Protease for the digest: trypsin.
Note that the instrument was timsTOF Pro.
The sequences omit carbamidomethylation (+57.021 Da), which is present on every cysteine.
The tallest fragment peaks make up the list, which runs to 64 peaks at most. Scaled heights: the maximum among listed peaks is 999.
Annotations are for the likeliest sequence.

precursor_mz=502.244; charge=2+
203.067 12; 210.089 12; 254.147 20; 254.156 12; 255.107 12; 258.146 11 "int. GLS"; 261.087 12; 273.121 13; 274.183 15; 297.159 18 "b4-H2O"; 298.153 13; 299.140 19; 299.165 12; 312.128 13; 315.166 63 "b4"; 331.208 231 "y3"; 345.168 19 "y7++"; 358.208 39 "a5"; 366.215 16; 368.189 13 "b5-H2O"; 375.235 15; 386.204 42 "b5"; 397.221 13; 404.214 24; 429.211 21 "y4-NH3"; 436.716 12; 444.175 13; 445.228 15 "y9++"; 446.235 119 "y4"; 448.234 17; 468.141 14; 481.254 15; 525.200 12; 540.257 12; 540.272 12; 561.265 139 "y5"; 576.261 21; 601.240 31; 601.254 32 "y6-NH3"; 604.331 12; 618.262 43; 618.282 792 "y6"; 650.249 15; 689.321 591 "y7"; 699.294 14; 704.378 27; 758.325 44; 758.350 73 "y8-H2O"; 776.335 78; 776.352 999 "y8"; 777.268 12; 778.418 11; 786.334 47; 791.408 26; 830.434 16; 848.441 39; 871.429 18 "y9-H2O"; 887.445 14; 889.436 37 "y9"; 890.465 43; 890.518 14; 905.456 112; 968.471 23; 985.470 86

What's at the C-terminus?
Arginine [R].

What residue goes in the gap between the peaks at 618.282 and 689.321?
Gap of 71.039 observed, consistent with residue mass 71.037 for alanine (A).

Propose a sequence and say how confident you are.
  GGLSAGDDGVR (99%)

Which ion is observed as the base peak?
m/z 776.352 = y8; the last 8 residues (SAGDDGVR), charge 1+.

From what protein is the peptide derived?
Arginine N-succinyltransferase, beta chain (CCNA_00617, A0A0H3C7E0), residues 315 to 325.

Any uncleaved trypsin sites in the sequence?
No missed cleavages.

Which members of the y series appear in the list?
y3, y4, y5, y6, y7, y8 and y9.